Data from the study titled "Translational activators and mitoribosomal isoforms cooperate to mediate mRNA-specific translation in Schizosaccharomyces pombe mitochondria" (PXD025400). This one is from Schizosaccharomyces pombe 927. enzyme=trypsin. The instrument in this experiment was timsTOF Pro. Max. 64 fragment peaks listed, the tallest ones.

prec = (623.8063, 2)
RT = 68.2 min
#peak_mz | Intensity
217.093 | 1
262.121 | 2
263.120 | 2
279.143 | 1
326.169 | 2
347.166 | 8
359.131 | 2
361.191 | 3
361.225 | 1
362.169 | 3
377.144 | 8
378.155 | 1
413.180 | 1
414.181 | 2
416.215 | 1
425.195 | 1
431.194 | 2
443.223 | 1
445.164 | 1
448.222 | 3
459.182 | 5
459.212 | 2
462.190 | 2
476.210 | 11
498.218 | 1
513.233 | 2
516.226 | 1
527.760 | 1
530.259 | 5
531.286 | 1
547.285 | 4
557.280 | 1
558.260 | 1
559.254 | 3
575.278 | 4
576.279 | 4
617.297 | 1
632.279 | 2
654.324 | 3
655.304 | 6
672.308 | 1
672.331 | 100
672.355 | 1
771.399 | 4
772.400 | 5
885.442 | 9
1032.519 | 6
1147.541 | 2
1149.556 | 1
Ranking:
1. VDFNVPLDGDR	almost certain
Molecular formula: C54H83N15O19 | Monoisotopic mass: 1245.5990 Da | Matched intensity: 77% | Bond coverage: 8 of 10 | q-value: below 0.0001 | Organism: Schizosaccharomyces pombe | Measured neutral mass: 1245.598 Da
Assigned peaks: 347.166 y(3); 462.190 y(4); 771.399 y(7); 885.442 y(8); 443.223 y(8)²⁺; 1032.519 y(9); 1147.541 y(10); 362.169 b(3); 476.210 b(4); 575.278 b(5); 672.331 b(6); 445.164 y(4)-NH3; 459.182 b(4)-NH3; 557.280 b(5)-H2O; 558.260 b(5)-NH3; 654.324 b(6)-H2O; 655.304 b(6)-NH3; 547.285 a(5); 326.169 PLD internal; 377.144 DFN internal; 498.218 PLDGD internal